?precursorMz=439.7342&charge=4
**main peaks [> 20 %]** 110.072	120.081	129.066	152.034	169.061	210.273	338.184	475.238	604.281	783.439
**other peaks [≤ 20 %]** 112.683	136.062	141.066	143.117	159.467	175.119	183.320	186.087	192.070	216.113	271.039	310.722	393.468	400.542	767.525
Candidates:
- GQGIREVIDAIEHYR	0.90
Mods: none | Monoisotopic mass: 1754.9064 Da | Precursor error: +0.7 ppm | Explained intensity: 39% | Cleavages seen: 5 of 14 | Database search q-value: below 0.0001 | Species: Bacillus subtilis | Precursor neutral mass: 1754.908 Da | Order not shown by the fragments: G1-Q2, G3-I11
Labelled peaks: 175.12 y1+; 338.18 y2+; 475.24 y3+; 604.28 y4+; 186.09 b2+; 169.06 b2-NH3+; 110.07 immonium H

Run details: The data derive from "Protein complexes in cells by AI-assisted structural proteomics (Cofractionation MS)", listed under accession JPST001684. Sample species: Bacillus subtilis subsp. subtilis str. 168. Recorded for this sample: strain: 168. Enzyme: trypsin. Measured on Q Exactive.